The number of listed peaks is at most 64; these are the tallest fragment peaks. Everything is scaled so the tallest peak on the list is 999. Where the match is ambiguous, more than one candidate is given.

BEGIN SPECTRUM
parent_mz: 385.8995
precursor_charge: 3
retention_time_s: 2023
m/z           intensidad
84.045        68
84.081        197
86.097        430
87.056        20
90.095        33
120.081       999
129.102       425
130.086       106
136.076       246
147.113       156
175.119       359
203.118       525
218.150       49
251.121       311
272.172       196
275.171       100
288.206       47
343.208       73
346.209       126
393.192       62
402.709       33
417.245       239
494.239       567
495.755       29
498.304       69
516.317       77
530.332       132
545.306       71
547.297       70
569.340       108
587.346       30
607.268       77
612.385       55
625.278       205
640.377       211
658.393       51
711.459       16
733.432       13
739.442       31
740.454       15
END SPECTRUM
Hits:
#1 LRVEAAVAAGAK (99%)
Modified residues: none; Calculated mass: 1154.6772 Da; Mass error: -0.4 ppm; Intensity explained: 38%; Bond coverage: 8 of 11; Protein: Serine/threonine-protein kinase N3 (Pkn3, Q8K045); Protein's organism: Mus musculus; Residues the ladder does not order: L1-E4
Fragment ions: 147.113: y1; 218.150: y2; 275.171: y3; 346.209: y4; 417.245: y5; 516.317: y6; 587.346: y7; 658.393: y8; 498.304: b4; 569.340: b5; 640.377: b6; 739.442: b7; 129.102: y1-H2O; 130.086: y1-NH3; 612.385: a6; 84.045: E-H2O immonium; 84.081: K-NH3 immonium; 86.097: L/I immonium

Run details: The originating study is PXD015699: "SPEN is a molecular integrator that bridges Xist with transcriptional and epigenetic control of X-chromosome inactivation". The sample was obtained from Mus musculus. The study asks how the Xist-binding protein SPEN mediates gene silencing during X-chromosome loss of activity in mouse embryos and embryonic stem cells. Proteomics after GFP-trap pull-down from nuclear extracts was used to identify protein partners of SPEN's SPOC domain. Sample details: material: nuclear extract; extract: GFP-trap immunoprecipitate. Protease used: trypsin. Note that the data were acquired on Q Exactive HF-X with HCD fragmentation.